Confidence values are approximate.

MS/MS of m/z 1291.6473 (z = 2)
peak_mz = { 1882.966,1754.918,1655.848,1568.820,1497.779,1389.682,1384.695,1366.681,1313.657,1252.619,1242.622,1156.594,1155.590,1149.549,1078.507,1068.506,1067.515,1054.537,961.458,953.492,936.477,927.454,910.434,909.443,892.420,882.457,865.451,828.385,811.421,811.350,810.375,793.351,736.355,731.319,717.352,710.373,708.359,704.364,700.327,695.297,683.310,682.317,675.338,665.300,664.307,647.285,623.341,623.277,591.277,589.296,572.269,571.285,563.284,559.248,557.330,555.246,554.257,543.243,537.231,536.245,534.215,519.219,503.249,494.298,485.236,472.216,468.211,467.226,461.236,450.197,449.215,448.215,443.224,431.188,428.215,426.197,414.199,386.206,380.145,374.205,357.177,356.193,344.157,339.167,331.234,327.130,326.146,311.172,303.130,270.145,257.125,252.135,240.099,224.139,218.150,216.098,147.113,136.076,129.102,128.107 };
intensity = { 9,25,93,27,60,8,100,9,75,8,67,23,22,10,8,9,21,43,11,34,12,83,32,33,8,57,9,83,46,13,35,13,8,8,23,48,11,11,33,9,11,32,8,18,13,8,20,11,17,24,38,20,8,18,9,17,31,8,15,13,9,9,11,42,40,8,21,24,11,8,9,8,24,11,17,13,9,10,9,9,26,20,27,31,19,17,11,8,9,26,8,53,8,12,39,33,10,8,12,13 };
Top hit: (ac)-LNSQSQQVSALAASTTAATSEYIAK
Chance of being right: 0.65
Next best: another sequence or form (prob. 0.35)
What each peak is: a1+ at 128.11, y1-H2O+ at 129.10, immonium Y at 136.08, y1+ at 147.11, int. SQ at 216.10, y2+ at 218.15, b2-H2O+ at 252.14, int. QQ at 257.13, b2+ at 270.15, int. SQS at 303.13, int. QSQ-H2O at 326.15, y3+ at 331.23, b3-H2O+ at 339.17, int. QSQ at 344.16, int. QQV at 356.19, b3+ at 357.18, int. SEY at 380.15, int. QVSA at 386.21, int. SQSQ at 431.19, int. SQQV at 443.22, b4-H2O+ at 467.23, b4-NH3+ at 468.21, int. QSQQ at 472.22, b4+ at 485.24, y4+ at 494.30, b5-H2O+ at 554.26, b5-NH3+ at 555.25, b5+ at 572.27, y5+ at 623.34, b6-H2O+ at 682.32, b6+ at 700.33, y6+ at 710.37, b7-H2O+ at 810.38, y7+ at 811.42, b7+ at 828.39, y8+ at 882.46, b8-H2O+ at 909.44, b8-NH3+ at 910.43, b8+ at 927.45, y9-NH3+ at 936.48, y9+ at 953.49, y10+ at 1054.54, b10-H2O+ at 1067.52, b10-NH3+ at 1068.51, y11+ at 1155.59, y11+ isotope at 1156.59, y12+ at 1242.62, b12-NH3+ at 1252.62, y13+ at 1313.66, y14-H2O+ at 1366.68, y14+ at 1384.70, y15+ at 1497.78, y16+ at 1568.82, y17+ at 1655.85, y18+ at 1754.92, y19+ at 1882.97

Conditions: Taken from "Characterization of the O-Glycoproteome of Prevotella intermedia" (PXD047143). Sample source (organism): Prevotella intermedia ATCC 25611 = DSM 20706. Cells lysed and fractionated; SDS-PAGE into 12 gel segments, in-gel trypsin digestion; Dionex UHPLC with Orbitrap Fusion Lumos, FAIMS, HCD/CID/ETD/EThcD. Cleaved with trypsin. The instrument in this experiment was Orbitrap Fusion Lumos.